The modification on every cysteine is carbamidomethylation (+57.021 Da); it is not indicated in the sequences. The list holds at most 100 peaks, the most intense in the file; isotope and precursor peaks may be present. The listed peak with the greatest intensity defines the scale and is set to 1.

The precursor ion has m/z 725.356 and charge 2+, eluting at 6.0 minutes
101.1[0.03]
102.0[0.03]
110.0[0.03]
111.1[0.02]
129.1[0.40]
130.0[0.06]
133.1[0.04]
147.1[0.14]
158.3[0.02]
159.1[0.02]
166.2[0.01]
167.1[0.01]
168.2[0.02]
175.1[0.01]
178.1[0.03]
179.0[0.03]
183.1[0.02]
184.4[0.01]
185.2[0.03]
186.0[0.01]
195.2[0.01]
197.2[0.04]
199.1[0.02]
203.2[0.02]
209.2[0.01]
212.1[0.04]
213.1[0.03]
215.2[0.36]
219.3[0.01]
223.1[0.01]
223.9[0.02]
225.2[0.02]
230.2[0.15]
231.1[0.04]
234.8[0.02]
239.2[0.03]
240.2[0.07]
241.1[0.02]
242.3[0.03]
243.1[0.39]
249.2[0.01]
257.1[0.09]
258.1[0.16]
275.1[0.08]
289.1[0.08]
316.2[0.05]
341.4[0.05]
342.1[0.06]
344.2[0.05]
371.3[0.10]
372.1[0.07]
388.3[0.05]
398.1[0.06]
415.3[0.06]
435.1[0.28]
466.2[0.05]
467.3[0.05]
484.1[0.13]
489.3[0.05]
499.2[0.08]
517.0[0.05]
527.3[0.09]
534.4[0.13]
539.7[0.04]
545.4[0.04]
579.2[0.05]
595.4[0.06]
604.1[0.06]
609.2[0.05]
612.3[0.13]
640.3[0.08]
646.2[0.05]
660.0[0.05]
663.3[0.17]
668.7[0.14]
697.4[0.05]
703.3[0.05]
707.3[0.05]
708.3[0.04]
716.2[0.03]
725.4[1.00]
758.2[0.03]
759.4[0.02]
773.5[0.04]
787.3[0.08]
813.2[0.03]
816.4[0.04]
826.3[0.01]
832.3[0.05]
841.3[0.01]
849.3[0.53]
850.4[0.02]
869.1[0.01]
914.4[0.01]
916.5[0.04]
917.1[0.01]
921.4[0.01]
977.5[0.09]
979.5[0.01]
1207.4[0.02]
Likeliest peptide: IEETKWEVCQK
Posterior probability: 75%
Other candidates: LEETKWEVCQK (confidence 25%)
Observed mass: 1448.697 Da
Peak annotations, taking the likeliest candidate: y6 at 849.3, y1-H2O at 129.1, b2 at 243.1, a2 at 215.2, y3 at 435.1, y5 at 663.3, y2-NH3 at 258.1, y1 at 147.1, y4 at 534.4, y2-H2O at 257.1, y7 at 977.5, y2 at 275.1, b6 at 787.3, b3 at 372.1, y7^2 at 489.3, y10-H2O^2 at 660.0, y6-NH3 at 832.3, y5-NH3 at 646.2, a3 at 344.2, b7 at 916.5, y8^2 at 539.7, Imm-W at 159.1, y6 isotope at 850.4, b2-H2O at 225.2

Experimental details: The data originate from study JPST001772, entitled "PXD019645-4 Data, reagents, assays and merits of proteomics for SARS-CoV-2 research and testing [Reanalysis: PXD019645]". Peptides were produced with trypsin as the protease. The measurements were made on Orbitrap Fusion Lumos. Fragment m/z values are accurate only to about 0.5.